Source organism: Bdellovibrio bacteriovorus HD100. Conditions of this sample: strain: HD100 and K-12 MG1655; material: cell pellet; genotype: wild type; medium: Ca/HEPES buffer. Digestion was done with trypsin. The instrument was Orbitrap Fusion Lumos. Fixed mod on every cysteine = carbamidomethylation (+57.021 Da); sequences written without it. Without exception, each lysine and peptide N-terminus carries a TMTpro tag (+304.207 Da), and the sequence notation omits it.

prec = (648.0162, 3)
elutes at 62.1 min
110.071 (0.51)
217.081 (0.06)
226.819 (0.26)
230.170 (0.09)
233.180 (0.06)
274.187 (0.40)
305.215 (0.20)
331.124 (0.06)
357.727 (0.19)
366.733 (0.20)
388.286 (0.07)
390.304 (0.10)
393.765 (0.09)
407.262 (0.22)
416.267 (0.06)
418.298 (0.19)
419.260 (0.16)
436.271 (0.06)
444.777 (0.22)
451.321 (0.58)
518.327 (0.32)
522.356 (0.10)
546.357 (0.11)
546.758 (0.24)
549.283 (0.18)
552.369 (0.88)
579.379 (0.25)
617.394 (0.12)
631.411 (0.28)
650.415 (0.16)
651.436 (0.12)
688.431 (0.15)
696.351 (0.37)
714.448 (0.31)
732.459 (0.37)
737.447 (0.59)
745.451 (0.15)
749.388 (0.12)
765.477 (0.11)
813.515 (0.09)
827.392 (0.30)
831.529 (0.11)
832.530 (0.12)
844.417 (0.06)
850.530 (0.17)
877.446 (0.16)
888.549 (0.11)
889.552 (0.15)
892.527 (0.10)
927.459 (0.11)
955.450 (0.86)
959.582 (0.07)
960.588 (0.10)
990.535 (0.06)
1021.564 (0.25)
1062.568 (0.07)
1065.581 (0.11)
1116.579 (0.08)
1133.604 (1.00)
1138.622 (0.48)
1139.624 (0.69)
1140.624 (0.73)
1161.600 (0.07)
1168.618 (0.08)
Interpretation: EDFMQHISAGAK, probability 99%
PTMs: only the fixed ones
Chemical formula: C73[13C]14H138N18[15N]4O25S
Matched intensity: 31%
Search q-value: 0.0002
Measured neutral mass: 1941.027 Da
Residues whose order the peaks leave open: E1-D2
Assigned peaks: 110.071 is immonium H, 305.215 is whole tag, 451.321 is y1, 522.356 is y2, 546.758 is b6^2+, 549.283 is b2, 579.379 is y3, 650.415 is y4, 696.351 is b3, 737.447 is y5, 827.392 is b4, 850.530 is y6, 927.459 is a5, 955.450 is b5
Likely interfering peptide: NVLTVGASENVTK [z=3] - 518.327 is b2, 552.369 is y2, 631.411 is b3, 651.436 is y3, 732.459 is b4, 765.477 is y4, 831.529 is b5, 888.549 is b6, 959.582 is b7